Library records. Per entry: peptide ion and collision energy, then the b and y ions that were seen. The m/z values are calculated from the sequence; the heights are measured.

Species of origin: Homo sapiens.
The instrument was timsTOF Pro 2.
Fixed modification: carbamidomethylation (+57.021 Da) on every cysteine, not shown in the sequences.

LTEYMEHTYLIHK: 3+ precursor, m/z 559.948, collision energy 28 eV
> 284.1717:16 = y2
> 344.1816:10 = b3
> 397.2558:22 = y3
> 452.6971:9 = b7^2
> 456.2585:4 = y7^2
> 503.2209:21 = b8^2
> 510.3398:18 = y4
> 520.7798:18 = y8^2
> 586.3000:24 = y9^2
> 667.8317:46 = y10^2
> 673.4032:21 = y5
> 732.3530:100 = y11^2
> 774.4509:17 = y6
> 782.8768:94 = y12^2
> 911.5098:15 = y7
> 1040.5524:16 = y8
> 1171.5929:10 = y9

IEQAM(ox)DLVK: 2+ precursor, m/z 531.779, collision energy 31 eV
> 359.2653:33 = y3
> 371.1925:66 = b3
> 474.2922:28 = y4
> 621.3276:81 = y5
> 692.3647:100 = y6
> 704.2920:66 = b6
> 820.4233:68 = y7
> 949.4659:27 = y8

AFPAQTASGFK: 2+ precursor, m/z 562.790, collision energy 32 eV
> 294.1812:40 = y2
> 316.1656:24 = b3
> 351.2027:46 = y3
> 438.2347:21 = y4
> 509.2718:20 = y5
> 515.2612:25 = b5
> 610.3195:38 = y6
> 616.3090:11 = b6
> 738.3781:100 = y7
> 809.4152:89 = y8
> 906.4680:46 = y9

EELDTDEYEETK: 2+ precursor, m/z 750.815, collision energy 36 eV
> 248.1605:58 = y2
> 259.0925:100 = b2
> 372.1765:35 = b3
> 377.2031:22 = y3
> 487.2035:24 = b4
> 506.2457:35 = y4
> 588.2512:22 = b5
> 669.3090:27 = y5
> 703.2781:29 = b6
> 798.3516:38 = y6
> 913.3785:18 = y7
> 1014.4262:38 = y8
> 1129.4531:21 = y9
> 1242.5372:7 = y10

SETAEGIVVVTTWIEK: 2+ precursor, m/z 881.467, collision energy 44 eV
> 217.0819:32 = b2
> 276.1554:22 = y2
> 318.1296:25 = b3
> 389.1667:21 = b4
> 389.2395:17 = y3
> 518.2093:8 = b5
> 575.2308:100 = b6
> 575.3188:20 = y4
> 688.3148:51 = b7
> 777.4141:30 = y6
> 787.3832:19 = b8
> 876.4825:36 = y7
> 975.5510:29 = y8
> 985.5201:34 = b10
> 1074.6194:39 = y9
> 1244.7249:31 = y11

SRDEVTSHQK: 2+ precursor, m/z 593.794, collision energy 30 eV
> 275.1714:74 = y2
> 359.1674:100 = b3
> 412.2303:72 = y3
> 488.2100:38 = b4
> 499.2623:21 = y4
> 600.3100:40 = y5
> 688.3260:24 = b6
> 775.3581:57 = b7
> 912.4170:34 = b8
> 943.4479:45 = y8
> 1040.4756:69 = b9

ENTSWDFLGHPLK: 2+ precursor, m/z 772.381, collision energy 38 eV
> 244.0928:78 = b2
> 260.1969:57 = y2
> 345.1405:100 = b3
> 357.2496:80 = y3
> 432.1725:43 = b4
> 494.3085:52 = y4
> 551.3300:79 = y5
> 618.2518:52 = b5
> 664.4141:31 = y6
> 733.2787:29 = b6
> 811.4825:61 = y7
> 926.5094:87 = y8
> 1050.4528:11 = b9
> 1112.5887:13 = y9
> 1187.5116:13 = b10
> 1199.6207:13 = y10
> 1300.6685:14 = y11

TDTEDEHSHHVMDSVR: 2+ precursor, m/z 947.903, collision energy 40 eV
> 361.2194:33 = y3
> 476.2463:33 = y4
> 607.2868:100 = y5
> 706.3552:37 = y6
> 1067.5051:33 = y9

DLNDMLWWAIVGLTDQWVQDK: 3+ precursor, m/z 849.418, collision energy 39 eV
> 229.1183:55 = b2
> 262.1397:100 = y2
> 390.1983:56 = y3
> 458.1881:42 = b4
> 489.2668:49 = y4
> 589.2286:32 = b5
> 644.8303:35 = y11^2
> 675.3461:35 = y5
> 702.3127:79 = b6
> 888.3920:15 = b7
> 918.4316:61 = y7
> 1019.4792:14 = y8
> 1074.4713:55 = b8
> 1189.5848:28 = y10

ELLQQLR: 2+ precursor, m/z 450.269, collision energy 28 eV
> 243.1339:14 = b2
> 288.2030:8 = y2
> 416.2616:34 = y3
> 544.3202:85 = y4
> 657.4042:100 = y5
> 770.4883:15 = y6

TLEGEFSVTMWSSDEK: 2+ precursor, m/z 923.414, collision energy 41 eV
> 401.2031:88 = b4
> 478.2144:50 = y4
> 530.2457:100 = b5
> 565.2464:18 = y5
> 677.3141:40 = b6
> 983.4139:14 = y8
> 1082.4823:14 = y9
> 1169.5143:31 = y10
> 1502.6467:15 = y13

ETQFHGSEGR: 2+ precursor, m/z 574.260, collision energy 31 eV
> 232.1404:17 = y2
> 359.1561:21 = b3
> 361.1830:12 = y3
> 448.2150:17 = y4
> 505.2365:100 = y5
> 506.2245:20 = b4
> 642.2954:83 = y6
> 643.2834:85 = b5
> 700.3049:13 = b6
> 789.3638:31 = y7
> 916.3795:19 = b8
> 917.4224:17 = y8
> 1018.4701:12 = y9

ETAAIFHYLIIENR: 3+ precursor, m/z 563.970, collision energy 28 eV
> 231.0975:39 = b2
> 289.1619:22 = y2
> 418.2045:23 = y3
> 529.2931:10 = y8^2
> 531.2885:100 = y4
> 602.8273:56 = y9^2
> 644.3726:25 = y5
> 659.3693:88 = y10^2
> 694.8879:83 = y11^2
> 730.4064:47 = y12^2
> 757.4567:46 = y6
> 920.5200:41 = y7
> 1057.5789:54 = y8